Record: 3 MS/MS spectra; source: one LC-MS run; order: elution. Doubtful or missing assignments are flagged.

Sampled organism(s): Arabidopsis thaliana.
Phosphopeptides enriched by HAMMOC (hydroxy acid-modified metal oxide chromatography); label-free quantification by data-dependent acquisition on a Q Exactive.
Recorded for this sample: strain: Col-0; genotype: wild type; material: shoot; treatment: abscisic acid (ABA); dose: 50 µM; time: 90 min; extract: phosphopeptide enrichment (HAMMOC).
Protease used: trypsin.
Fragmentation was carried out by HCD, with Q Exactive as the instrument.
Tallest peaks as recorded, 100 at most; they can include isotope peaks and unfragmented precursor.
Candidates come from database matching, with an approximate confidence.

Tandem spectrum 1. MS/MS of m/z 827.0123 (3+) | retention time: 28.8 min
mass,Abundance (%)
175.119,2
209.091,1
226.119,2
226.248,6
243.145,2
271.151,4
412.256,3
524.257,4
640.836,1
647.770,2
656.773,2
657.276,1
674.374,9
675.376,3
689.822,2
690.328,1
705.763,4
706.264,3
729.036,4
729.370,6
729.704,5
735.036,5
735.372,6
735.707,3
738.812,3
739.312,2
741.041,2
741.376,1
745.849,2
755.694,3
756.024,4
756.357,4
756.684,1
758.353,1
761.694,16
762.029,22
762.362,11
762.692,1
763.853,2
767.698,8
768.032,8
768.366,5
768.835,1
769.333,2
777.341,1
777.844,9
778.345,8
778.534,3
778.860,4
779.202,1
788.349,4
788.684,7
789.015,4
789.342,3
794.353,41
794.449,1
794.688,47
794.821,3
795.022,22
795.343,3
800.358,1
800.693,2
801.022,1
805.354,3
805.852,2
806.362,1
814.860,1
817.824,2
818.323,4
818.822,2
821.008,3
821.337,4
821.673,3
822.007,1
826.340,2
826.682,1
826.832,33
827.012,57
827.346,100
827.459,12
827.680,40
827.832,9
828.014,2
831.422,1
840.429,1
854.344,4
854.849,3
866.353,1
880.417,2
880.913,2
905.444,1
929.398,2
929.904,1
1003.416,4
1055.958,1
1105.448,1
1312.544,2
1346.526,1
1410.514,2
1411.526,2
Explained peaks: 175.119 y1 | 271.151 b2 | 524.257 b5-H3PO4 | 674.374 y6 | 675.376 y6 iso1 | 689.822 y12-H3PO4²⁺ | 690.328 y12-H3PO4²⁺ iso1 | 738.812 y12²⁺ | 739.312 y12²⁺ iso1 | 758.353 y13-H3PO4²⁺ | 794.353 precursor-H3PO4³⁺ | 794.688 precursor-H3PO4³⁺ iso1 | 795.022 precursor-H3PO4³⁺ iso2 | 821.008 precursor-H2O³⁺ | 821.337 precursor-H2O³⁺ iso1 | 821.673 precursor-H2O³⁺ iso2 | 822.007 precursor-H2O³⁺ iso3 | 827.012 precursor³⁺ | 827.346 precursor³⁺ iso1 | 827.680 precursor³⁺ iso2 | 828.014 precursor³⁺ iso3 | 854.344 b14-H3PO4²⁺ | 854.849 b14-H3PO4²⁺ iso1 | 866.353 b7 | 880.417 y15-H3PO4²⁺ | 880.913 y15-H3PO4²⁺ iso1 | 905.444 b8-H3PO4 | 929.398 y15²⁺ | 929.904 y15²⁺ iso1 | 1003.416 b8 | 1055.958 y18-H3PO4²⁺
Proposed peptide: NRPSS(ph)PFHPS(ph)QSRS(ph)PPPHAR
Est. probability: 0.40
Next best: NRPSS(ph)PFHPSQS(ph)RS(ph)PPPHAR (prob. 0.35)
Positional isomers that this scan does not fully resolve.

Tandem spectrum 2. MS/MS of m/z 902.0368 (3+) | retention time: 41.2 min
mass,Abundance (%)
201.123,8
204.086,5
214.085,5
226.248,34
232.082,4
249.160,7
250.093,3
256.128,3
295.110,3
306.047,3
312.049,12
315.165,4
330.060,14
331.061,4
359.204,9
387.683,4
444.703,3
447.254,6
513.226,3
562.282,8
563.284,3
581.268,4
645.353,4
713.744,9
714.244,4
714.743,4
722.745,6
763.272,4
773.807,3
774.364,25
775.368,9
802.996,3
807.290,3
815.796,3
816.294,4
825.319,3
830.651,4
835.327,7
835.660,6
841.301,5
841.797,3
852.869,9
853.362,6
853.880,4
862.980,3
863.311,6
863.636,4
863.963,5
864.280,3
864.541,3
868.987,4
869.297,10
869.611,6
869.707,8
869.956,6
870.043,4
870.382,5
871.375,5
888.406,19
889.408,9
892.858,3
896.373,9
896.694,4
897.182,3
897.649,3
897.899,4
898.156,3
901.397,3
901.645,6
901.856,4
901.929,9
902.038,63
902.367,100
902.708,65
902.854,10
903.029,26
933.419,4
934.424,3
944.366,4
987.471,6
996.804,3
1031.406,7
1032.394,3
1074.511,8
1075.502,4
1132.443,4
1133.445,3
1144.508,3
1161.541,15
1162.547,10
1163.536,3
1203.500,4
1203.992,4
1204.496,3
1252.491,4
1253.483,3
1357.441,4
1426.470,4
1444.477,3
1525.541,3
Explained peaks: 201.123 b2 | 315.165 b3 | 387.683 y7²⁺ | 444.703 y8²⁺ | 447.254 y4 | 513.226 internal PDN(deam)GK | 562.282 y5 | 563.284 y5 iso1 | 581.268 y11²⁺ | 713.744 b12-H2O²⁺ | 714.244 b12-H2O²⁺ iso1 | 714.743 b12-H2O²⁺ iso2 | 722.745 b12²⁺ | 763.272 b13-H2O²⁺ | 774.364 y7 | 775.368 y7 iso1 | 807.290 b14-NH3²⁺ | 815.796 b14²⁺ | 816.294 b14²⁺ iso1 | 835.327 y22³⁺ | 835.660 y22³⁺ iso1 | 871.375 y8-NH3 | 888.406 y8 | 889.408 y8 iso1 | 987.471 y9 | 1074.511 y10 | 1144.508 y11-NH3 | 1161.541 y11 | 1162.547 y11 iso1 | 1252.491 y22²⁺ | 1357.441 b11 | 1426.470 b12-H2O | 1444.477 b12 | 1525.541 b13-H2O
Proposed peptide: TVNY(ph)DSHDETDSVSSVNPDN(deam)GKDK
Est. probability: 0.45

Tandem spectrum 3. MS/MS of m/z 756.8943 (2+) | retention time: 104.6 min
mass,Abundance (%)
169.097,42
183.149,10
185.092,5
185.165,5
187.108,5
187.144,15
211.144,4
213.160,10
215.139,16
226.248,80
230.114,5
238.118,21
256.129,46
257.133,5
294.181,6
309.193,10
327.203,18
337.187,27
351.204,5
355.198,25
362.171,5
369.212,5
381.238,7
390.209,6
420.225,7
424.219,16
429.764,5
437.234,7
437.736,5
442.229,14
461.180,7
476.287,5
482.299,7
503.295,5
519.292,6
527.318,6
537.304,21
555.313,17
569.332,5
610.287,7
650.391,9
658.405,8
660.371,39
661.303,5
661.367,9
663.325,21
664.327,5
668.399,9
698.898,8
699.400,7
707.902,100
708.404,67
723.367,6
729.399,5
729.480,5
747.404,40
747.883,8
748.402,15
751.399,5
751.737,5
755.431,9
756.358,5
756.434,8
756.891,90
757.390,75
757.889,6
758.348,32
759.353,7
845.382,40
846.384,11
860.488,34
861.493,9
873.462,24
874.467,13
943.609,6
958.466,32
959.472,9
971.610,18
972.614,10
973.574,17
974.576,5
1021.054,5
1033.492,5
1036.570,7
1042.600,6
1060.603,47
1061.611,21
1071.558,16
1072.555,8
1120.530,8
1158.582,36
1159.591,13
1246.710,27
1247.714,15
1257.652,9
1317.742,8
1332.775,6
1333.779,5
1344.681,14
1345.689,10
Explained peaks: 169.097 b2 | 185.092 internal SP | 187.108 internal SV | 238.118 b3-H2O | 256.129 b3 | 257.133 b3 iso1 | 294.181 y2 | 327.203 a4 | 337.187 b4-H2O | 355.198 b4 | 424.219 b5-H2O | 442.229 b5 | 461.180 y3 | 476.287 y4-H3PO4 | 527.318 a6 | 537.304 b6-H2O | 555.313 b6 | 650.391 b7-H2O | 660.371 y6-H3PO4 | 668.399 b7 | 707.902 precursor-H3PO4²⁺ | 708.404 precursor-H3PO4²⁺ iso1 | 747.404 y7-H3PO4 | 747.883 precursor-H2O²⁺ | 748.402 y7-H3PO4 iso1 | 756.891 precursor²⁺ | 757.390 precursor²⁺ iso1 | 757.889 precursor²⁺ iso2 | 845.382 y7 | 846.384 y7 iso1 | 860.488 y8-H3PO4 | 861.493 y8-H3PO4 iso1 | 958.466 y8 | 959.472 y8 iso1 | 973.574 y9-H3PO4 | 974.576 y9-H3PO4 iso1 | 1060.603 y10-H3PO4 | 1061.611 y10-H3PO4 iso1 | 1071.558 y9 | 1072.555 y9 iso1 | 1158.582 y10 | 1159.591 y10 iso1 | 1246.710 y12-H3PO4 | 1247.714 y12-H3PO4 iso1 | 1257.652 y11 | 1317.742 y13-H3PO4 | 1344.681 y12 | 1345.689 y12 iso1
Proposed peptide: PASVSLLSPSLS(ph)FK
Est. probability: 0.95